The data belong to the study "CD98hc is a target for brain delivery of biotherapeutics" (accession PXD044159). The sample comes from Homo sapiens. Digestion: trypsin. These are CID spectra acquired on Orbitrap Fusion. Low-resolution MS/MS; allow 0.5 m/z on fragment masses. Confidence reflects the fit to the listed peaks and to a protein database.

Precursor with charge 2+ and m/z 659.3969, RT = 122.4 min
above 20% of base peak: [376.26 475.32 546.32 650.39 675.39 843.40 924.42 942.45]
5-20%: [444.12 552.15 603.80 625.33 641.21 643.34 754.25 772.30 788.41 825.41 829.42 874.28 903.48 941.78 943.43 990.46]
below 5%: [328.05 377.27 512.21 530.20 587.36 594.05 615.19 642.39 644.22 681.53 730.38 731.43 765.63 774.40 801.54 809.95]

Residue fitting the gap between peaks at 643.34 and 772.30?
Measured gap 128.96 versus residue mass 129.04: a match to glutamate (E).

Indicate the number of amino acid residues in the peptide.
Number of residues: 10.

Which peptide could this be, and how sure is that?
#1 TLISDIEAVK(+229.16) (very strong, 99%)

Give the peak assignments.
376.26 = y1, 475.32 = y2, 546.32 = y3, 675.39 = y4, 788.41 = y5, 903.48 = y6, 990.46 = y7, 552.15 = y8 2+, 328.05 = b3, 530.20 = b5, 643.34 = b6, 772.30 = b7, 843.40 = b8, 942.45 = b9, 512.21 = b5-H2O, 625.33 = b6-H2O, 754.25 = b7-H2O, 825.41 = b8-H2O, 924.42 = b9-H2O, 650.39 = precursor-H2O 2+, 377.27 = y1 isotope, 644.22 = b6 isotope, 943.43 = b9 isotope